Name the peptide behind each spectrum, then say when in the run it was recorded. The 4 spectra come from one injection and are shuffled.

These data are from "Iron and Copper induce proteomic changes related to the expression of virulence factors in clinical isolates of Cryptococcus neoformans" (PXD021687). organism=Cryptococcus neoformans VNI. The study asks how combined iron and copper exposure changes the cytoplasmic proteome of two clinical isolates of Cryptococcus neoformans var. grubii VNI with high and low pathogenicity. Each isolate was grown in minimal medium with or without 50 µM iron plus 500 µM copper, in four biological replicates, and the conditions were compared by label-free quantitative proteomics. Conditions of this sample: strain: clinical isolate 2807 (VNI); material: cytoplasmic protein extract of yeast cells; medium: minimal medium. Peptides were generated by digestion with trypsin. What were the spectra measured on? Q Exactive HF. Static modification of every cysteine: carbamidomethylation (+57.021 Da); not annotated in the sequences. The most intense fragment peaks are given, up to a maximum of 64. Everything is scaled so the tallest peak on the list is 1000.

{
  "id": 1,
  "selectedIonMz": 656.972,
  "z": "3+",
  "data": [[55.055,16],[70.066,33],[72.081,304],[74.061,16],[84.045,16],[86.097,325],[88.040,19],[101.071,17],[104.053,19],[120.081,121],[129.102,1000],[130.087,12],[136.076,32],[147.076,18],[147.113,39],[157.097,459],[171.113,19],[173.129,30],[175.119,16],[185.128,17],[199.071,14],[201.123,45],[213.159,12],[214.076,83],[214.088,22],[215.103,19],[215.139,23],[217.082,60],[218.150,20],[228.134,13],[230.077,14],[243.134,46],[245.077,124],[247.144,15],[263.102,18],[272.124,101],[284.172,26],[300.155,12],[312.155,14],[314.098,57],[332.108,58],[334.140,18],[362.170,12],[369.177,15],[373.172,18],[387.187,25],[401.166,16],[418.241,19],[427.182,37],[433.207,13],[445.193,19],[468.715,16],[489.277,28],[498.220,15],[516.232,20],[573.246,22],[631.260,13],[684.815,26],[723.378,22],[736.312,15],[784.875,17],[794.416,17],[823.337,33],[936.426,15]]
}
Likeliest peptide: GVDESLADFVLSYCEHK (secure)
Ions assigned:
72.08 imm V
74.06 y1++
84.05 imm E-H2O
86.10 imm L/I
88.04 imm D
120.08 imm F
129.10 a2+
130.09 y1-NH3+
136.08 imm Y
147.11 y1+
157.10 b2+
173.13 internal SL-CO
185.13 internal LA
199.07 internal ES-H2O
201.12 internal SL
213.16 internal VL
215.10 internal VD
217.08 internal ES
245.08 internal DE
247.14 internal FV
263.10 internal DF
272.12 b3+
284.17 y2+
300.16 internal LAD
314.10 internal DES-H2O
332.11 internal DES
334.14 internal ADF
362.17 internal DFV
373.17 a4+
387.19 internal SLAD
401.17 b4+
433.21 internal ADFV
445.19 internal DESL
468.72 y7++
573.25 y4+
684.82 y11++
736.31 y5+
784.88 y13++
823.34 y6+
936.43 y7+
Another precursor seems to contribute: ITGSGCQLGSVIASFAATAR (3+), giving y1+ 175.12, b2+ 215.14, y4+ 418.24, y5+ 489.28, y7+ 723.38, y8+ 794.42
Retention time: 116.7 min

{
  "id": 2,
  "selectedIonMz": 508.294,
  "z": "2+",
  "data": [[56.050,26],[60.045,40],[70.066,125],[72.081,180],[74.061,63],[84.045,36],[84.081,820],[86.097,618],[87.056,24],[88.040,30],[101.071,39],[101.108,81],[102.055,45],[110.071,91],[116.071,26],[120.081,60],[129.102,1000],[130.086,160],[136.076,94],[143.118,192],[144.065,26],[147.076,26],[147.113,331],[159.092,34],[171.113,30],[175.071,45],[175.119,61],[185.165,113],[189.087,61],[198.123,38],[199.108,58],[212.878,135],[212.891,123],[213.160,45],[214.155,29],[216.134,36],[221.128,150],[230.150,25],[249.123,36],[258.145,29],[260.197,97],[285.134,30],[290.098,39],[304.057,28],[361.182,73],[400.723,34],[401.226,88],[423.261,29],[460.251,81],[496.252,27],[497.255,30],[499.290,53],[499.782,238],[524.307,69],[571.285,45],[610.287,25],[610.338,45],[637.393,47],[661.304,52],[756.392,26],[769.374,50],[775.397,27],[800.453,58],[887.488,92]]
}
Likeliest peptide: KSYLTYLK (secure)
Ions assigned:
60.05 imm S
74.06 imm T
84.08 imm K-NH3
86.10 imm L/I
101.11 a1+
129.10 y1-H2O+
130.09 y1-NH3+
136.08 imm Y
147.11 y1+
198.12 b2-H2O+
199.11 b2-NH3+
216.13 b2+
260.20 y2+
361.18 b3-H2O+
423.26 y3+
499.29 parent-H2O++
499.78 parent-NH3++
524.31 y4+
637.39 y5+
756.39 b6+
800.45 y6+
887.49 y7+
Retention time: 49.1 min

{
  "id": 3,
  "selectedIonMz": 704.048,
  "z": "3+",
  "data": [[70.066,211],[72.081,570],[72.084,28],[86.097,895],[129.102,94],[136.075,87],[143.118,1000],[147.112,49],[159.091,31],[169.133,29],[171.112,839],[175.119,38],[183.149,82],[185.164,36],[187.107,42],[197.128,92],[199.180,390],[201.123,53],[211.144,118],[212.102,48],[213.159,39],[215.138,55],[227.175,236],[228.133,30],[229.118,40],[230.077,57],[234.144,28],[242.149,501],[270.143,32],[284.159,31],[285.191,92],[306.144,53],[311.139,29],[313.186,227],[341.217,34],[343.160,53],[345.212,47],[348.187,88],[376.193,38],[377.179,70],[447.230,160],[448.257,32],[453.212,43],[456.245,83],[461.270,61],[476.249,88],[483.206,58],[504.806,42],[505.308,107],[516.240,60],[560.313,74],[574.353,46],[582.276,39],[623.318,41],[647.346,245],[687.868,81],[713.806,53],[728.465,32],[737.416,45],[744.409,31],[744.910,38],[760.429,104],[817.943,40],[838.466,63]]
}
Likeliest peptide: AVAAYFISQGDKVISLANSR (secure)
Ions assigned:
72.08 imm V
86.10 imm L/I
136.08 imm Y
143.12 a2+
171.11 b2+
175.12 y1+
185.16 internal VI-CO
201.12 internal IS
213.16 internal VI
242.15 b3+
285.19 a4+
306.14 internal AAY
311.14 internal YF
313.19 b4+
376.19 y3+
447.23 y4+
448.26 a5+
453.21 internal AAYF
476.25 b5+
560.31 y5+
623.32 b6+
647.35 y6+
687.87 y13++
744.41 y14++
744.91 y14++ isotope
760.43 y7+
817.94 y15++
Retention time: 104.8 min

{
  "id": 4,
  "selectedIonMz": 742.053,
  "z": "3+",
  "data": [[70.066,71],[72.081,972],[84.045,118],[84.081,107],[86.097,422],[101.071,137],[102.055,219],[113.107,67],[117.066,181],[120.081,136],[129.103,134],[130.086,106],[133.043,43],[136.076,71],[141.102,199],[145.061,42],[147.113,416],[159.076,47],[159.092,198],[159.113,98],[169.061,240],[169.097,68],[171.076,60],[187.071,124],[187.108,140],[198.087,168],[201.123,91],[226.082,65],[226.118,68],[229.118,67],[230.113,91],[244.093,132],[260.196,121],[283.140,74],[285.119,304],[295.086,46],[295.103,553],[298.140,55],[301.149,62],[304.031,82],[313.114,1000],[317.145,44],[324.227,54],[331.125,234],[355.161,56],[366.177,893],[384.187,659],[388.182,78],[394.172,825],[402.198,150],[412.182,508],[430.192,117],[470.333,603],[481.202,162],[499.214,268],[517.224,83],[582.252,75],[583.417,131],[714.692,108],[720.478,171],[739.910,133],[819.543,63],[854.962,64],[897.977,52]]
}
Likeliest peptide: EGGSVSTQAECLWVHLPLIK (secure)
Ions assigned:
70.07 imm P
72.08 imm V
84.05 imm E-H2O
84.08 imm K-NH3
86.10 imm L/I
101.07 imm Q
102.06 a1+
117.07 internal GS-CO
129.10 y1-H2O+
130.09 y1-NH3+
133.04 imm C(cam)
145.06 internal GS
147.11 y1+
159.08 a2+
159.09 imm W
159.11 internal SV-CO
169.06 b2-H2O+
169.10 internal SV-H2O
187.07 b2+
187.11 internal SV
226.08 b3-H2O+
230.11 internal TQ
244.09 b3+
260.20 y2+
283.14 internal TQA-H2O
301.15 internal TQA
313.11 b4-H2O+
317.15 internal STQ
324.23 internal LPL
331.13 b4+
388.18 internal STQA
402.20 a5+
412.18 b5-H2O+
430.19 b5+
470.33 y4+
499.21 b6-H2O+
517.22 b6+
583.42 y5+
720.48 y6+
739.91 y12++
819.54 y7+
897.98 y15++
Retention time: 113.5 min